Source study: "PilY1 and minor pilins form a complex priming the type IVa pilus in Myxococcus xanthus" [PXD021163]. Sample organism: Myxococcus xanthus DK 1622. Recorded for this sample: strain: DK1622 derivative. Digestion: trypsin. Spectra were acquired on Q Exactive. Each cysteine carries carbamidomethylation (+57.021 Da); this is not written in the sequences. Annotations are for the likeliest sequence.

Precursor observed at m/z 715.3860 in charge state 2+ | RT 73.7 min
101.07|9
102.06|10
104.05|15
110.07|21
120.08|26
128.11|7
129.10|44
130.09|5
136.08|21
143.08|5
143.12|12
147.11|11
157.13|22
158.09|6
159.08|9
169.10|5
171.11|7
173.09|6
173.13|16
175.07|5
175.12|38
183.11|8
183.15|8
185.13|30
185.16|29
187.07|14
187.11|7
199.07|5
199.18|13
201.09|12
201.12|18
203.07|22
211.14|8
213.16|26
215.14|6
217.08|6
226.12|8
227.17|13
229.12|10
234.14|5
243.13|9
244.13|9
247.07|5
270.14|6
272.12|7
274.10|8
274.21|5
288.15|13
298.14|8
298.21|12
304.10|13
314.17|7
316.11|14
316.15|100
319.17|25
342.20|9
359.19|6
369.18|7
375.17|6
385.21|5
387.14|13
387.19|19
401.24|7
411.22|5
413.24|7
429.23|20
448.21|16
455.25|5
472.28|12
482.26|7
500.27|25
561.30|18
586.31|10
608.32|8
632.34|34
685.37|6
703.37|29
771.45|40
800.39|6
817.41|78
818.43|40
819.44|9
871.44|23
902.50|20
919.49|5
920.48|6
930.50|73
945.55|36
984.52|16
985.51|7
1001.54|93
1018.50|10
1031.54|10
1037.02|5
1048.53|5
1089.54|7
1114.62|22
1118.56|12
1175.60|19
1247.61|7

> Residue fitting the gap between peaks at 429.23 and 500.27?
Gap 71.04: alanine (A), residue mass 71.04.

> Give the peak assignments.
175.12 is y1 +R; 319.17 is y3 +GS; 448.21 is y4 +E; 561.30 is y5 +L; 632.34 is y6 +A; 703.37 is y7 +A; 817.41 is y8 +N; 930.50 is y9 +L; 1001.54 is y10 +A; 1114.62 is y11 +L; 203.07 is b2 +SD; 316.15 is b3 +L; 429.23 is b4 +L; 500.27 is b5 +A; 158.09 is y1-NH3; 800.39 is y8-NH3; 298.14 is b3-H2O; 411.22 is b4-H2O; 482.26 is b5-H2O; 175.07 is a2; 288.15 is a3; 401.24 is a4; 472.28 is a5; 143.08 is AA internal; 157.13 is LA-CO internal; 159.08 is EG-CO internal; 185.13 is LA internal; 187.07 is EG internal; 199.18 is LL-CO internal; 201.12 is DL-CO internal; 215.14 is LE-CO internal; 227.17 is LL internal; 229.12 is DL internal; 243.13 is LE internal; 274.10 is EGS internal; 298.21 is LLA internal; 314.17 is ALE internal; 342.20 is DLL internal; 385.21 is AALE internal; 413.24 is DLLA internal; 102.06 is imm E

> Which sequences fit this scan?
* SDLLALNAALEGSR, 99%

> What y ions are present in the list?
y1, y3, y4, y5, y6, y7, y8, y9, y10 and y11.